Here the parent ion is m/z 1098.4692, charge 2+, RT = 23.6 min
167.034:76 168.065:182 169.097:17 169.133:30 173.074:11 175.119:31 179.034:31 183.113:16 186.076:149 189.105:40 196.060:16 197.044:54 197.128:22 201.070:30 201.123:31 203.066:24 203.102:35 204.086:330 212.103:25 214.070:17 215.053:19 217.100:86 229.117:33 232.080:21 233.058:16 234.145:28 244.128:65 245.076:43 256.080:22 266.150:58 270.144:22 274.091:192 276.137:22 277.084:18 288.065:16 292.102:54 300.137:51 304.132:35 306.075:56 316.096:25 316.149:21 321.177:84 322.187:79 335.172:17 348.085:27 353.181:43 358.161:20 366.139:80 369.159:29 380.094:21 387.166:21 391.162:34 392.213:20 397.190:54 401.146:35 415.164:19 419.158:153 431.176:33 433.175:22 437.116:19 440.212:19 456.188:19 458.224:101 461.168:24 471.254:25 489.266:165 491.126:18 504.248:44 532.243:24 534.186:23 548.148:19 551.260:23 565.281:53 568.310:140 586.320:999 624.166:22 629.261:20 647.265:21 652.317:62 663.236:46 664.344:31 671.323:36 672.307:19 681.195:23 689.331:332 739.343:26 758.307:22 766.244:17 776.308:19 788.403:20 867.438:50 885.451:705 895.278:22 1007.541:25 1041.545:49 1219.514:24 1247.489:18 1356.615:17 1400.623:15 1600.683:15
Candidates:
1) LCSDIDECEM[Oxidation]GVPVCPPASSK (confidence 0.99)
Modified residues: oxidation on M10 | Monoisotopic mass: 2194.9255 Da | Intensity explained: 66% | Species: Homo sapiens | Measured neutral mass: 2194.924 Da | Order not shown by the fragments: L1-C2, C8-M10, G11-V12, S20-K21
Assignments: internal-PA 169.097; internal-VP-CO 169.133; internal-CP-CO 173.074; a2 189.105; internal-VP 197.128; internal-CP 201.070; internal-DI-CO 201.123; internal-SD 203.066; b2 217.100; internal-DI 229.117; internal-EC 233.058; y2 234.145; internal-DE 245.076; internal-PPA 266.150; a3 276.137; internal-EM[Oxidation] 277.084; internal-CSD-H2O 288.065; internal-PVC 300.137; b3 304.132; internal-CSD 306.075; internal-SDI 316.149; y3 321.177; internal-DEC 348.085; internal-PPAS 353.181; internal-IDE 358.161; internal-CPPA 369.159; internal-CEM[Oxidation] 380.094; a4 391.162; y4 392.213; internal-PVCP 397.190; b4-H2O 401.146; b4 419.158; internal-SDID 431.176; internal-EM[Oxidation]GV 433.175; internal-CEM[Oxidation]G 437.116; internal-PPASS 440.212; internal-IDEC 461.168; y5-H2O 471.254; y5 489.266; a5 504.248; b5 532.243; internal-PVCPPA 565.281; y6-H2O 568.310; y6 586.320; b6-H2O 629.261; b6 647.265; y7-H2O 671.323; y7-NH3 672.307; y7 689.331; b7-H2O 758.307; b7 776.308; y8 788.403; y9-H2O 867.438; y9 885.451; y11 1041.545; b12-CH4SO 1247.489

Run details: Species: Homo sapiens. Proteins were proteolysed with trypsin. Precursors were fragmented using HCD; instrument: Q Exactive.